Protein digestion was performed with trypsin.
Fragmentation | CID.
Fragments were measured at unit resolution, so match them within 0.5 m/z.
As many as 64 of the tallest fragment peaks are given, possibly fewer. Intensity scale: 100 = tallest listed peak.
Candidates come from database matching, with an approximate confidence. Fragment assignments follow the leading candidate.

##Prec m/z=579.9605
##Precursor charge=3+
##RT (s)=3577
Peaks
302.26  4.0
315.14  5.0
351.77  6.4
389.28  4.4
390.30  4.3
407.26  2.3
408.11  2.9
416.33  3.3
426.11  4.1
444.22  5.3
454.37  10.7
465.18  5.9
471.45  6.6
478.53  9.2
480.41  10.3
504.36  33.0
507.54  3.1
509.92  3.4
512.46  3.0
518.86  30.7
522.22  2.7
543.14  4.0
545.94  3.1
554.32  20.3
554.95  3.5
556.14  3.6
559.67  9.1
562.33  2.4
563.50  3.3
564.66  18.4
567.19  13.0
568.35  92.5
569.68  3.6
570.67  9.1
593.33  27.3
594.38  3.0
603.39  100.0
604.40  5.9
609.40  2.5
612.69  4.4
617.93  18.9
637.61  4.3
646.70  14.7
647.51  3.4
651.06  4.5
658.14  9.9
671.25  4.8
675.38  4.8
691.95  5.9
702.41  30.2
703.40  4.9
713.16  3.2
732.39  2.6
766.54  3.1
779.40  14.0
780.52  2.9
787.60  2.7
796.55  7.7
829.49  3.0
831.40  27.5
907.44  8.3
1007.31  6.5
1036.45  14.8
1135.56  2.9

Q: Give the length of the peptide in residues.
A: A total of 15 residues.

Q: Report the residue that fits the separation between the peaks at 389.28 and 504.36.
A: A gap of 115.08 fits aspartate (D), residue mass 115.03.

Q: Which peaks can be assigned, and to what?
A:
389.28	y4
504.36	y5 +D
603.39	y6 +V
702.41	y7 +V
351.77	y7++
831.40	y8 +E
416.33	y8++
480.41	y9++ +Q
593.33	b5
779.40	b6 +W
907.44	b7 +Q
454.37	b7++
1036.45	b8 +E
518.86	b8++
1135.56	b9 +V
568.35	b9++
617.93	b10++ +V
675.38	b11++ +D
732.39	b12++ +N
594.38	b5 13C
604.40	y6 13C
703.40	y7 13C
780.52	b6 13C

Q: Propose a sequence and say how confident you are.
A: KGYMIWQEVVDNGAK
Confidence in the match: firm, 99%

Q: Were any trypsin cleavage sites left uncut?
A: 1, C-terminal to K1.